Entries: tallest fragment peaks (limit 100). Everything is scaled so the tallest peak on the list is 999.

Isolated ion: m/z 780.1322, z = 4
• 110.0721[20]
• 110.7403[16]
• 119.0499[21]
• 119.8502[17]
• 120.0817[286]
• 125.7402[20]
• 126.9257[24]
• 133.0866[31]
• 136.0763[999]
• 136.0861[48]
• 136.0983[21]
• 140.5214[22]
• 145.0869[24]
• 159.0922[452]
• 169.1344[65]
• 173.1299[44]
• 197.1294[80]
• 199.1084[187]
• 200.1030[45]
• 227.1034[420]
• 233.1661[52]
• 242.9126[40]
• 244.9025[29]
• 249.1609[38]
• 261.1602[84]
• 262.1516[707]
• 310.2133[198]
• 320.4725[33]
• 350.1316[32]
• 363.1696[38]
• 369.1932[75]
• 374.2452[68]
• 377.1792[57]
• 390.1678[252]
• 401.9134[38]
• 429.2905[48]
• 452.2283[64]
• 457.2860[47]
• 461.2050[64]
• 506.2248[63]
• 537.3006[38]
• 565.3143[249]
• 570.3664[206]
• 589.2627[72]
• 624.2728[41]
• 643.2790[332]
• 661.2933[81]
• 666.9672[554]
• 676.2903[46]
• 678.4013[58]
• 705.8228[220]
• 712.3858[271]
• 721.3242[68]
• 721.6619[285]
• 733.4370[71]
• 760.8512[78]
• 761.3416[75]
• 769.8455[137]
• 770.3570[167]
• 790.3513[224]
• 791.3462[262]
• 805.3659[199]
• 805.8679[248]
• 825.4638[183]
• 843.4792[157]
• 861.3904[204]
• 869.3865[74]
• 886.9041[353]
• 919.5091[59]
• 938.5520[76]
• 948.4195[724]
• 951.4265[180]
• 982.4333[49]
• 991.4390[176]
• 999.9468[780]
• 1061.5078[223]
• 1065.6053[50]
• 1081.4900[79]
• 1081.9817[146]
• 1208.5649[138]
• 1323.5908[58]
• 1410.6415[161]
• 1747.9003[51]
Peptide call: LSWPVLFLYPEYAQSDFISAFHEDSR - confident
Calculated mass: 3116.4920 Da | Precursor error: +2.5 ppm | Share of listed intensity explained: 82% | Source protein: Tetratricopeptide repeat protein 4 (TTC4, O95801) | Protein positions: 274-299 | Taxon: Homo sapiens
Fragment assignments: {"y(2) +SR": 262.1516, "y(3) +D": 377.1792, "y(4) +E": 506.2248, "y(5) +H": 643.2790, "y(6) +F": 790.3513, "y(7) +A": 861.3904, "y(8) +S": 948.4195, "y(9) +I": 1061.5078, "y(10) +F": 1208.5649, "y(11) +D": 1323.5908, "y(12) +S": 1410.6415, "y(12)++": 705.8228, "y(13)++ +Q": 769.8455, "y(14)++ +A": 805.3659, "y(15)++ +Y": 886.9041, "y(16)++ +E": 951.4265, "y(17)++ +P": 999.9468, "y(17)+++": 666.9672, "y(18)++ +Y": 1081.4900, "y(18)+++": 721.3242, "b(7)": 843.4792, "y(13)-H2O++": 760.8512, "y(13)-NH3++": 761.3416, "y(17)-NH3++": 991.4390, "b(3)-H2O": 369.1932, "b(5)-H2O": 565.3143, "b(6)-H2O": 678.4013, "b(7)-H2O": 825.4638, "b(8)-H2O": 938.5520, "a(2)": 173.1299, "internal PV-CO": 169.1344, "internal PV": 197.1294, "internal PE-CO": 199.1084, "internal AQ": 200.1030, "internal PE": 227.1034, "internal LF-CO": 233.1661, "internal LF": 261.1602, "internal PVL": 310.2133, "internal YAQ": 363.1696, "internal LFL": 374.2452, "internal YPE": 390.1678, "internal PVLF": 457.2860, "internal PEYA": 461.2050, "internal PVLFL": 570.3664, "internal PEYAQ": 589.2627, "imm(H)": 110.0721, "imm(F)": 120.0817, "imm(Y)": 136.0763, "imm(W)": 159.0922, "y(14)++ 13C": 805.8679}

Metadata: Taxon: Homo sapiens. The digest was prepared with trypsin. Fragment ions were generated by HCD.